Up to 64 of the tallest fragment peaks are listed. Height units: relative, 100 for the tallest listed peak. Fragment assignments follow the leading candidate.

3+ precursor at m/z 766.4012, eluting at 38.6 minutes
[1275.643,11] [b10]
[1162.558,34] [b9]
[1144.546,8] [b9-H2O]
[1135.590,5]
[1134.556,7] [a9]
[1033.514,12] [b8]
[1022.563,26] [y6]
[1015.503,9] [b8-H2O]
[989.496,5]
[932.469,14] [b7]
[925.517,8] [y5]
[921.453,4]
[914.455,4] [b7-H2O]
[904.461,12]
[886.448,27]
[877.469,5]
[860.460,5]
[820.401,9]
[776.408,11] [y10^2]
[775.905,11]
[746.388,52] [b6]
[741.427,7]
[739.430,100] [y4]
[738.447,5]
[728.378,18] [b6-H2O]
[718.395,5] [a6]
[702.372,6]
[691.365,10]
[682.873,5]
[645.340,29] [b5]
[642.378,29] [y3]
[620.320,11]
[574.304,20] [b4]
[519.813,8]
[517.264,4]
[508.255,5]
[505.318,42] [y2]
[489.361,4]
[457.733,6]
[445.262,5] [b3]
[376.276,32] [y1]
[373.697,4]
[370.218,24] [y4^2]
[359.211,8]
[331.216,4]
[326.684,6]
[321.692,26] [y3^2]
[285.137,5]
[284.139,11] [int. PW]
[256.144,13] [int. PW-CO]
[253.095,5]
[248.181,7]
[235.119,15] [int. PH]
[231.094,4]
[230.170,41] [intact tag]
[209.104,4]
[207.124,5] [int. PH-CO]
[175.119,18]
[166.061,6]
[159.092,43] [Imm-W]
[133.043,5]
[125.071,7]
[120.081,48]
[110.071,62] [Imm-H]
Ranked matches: {"[TMT6plex]-SGAQ[Deamidated]ATWTELPWPHEK[TMT6plex]": "99%"}
Mods: a TMT 6/10/11-plex tag on the N-terminus, deamidation on Q4 and a TMT 6/10/11-plex tag on K16
Chemical formula: C100[13C]8H159N23[15N]2O30
Calculated mass: 2296.1894 Da
Error: -3.3 ppm
Share of listed intensity explained: 71%
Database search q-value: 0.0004
From protein: Hemopexin (HPX, P02790)
Protein positions: 387-402
Organism: Homo sapiens
Precursor neutral mass: 2296.182 Da
Residues the ladder does not order: S1-A3

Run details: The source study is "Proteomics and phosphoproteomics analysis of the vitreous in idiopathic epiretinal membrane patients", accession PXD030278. Organism of origin: Homo sapiens. The study characterizes the vitreous proteome and phosphoproteome of patients with idiopathic epiretinal membrane, compared with patients with idiopathic macular hole as controls, to find fibrosis-related biomarkers and therapeutic targets. Samples were TMT-labelled and pooled, with parallel reaction monitoring used for verification. Sample details: material: vitreous humor. enzyme=trypsin. Spectra were acquired by HCD fragmentation; the instrument was Orbitrap Exploris 480.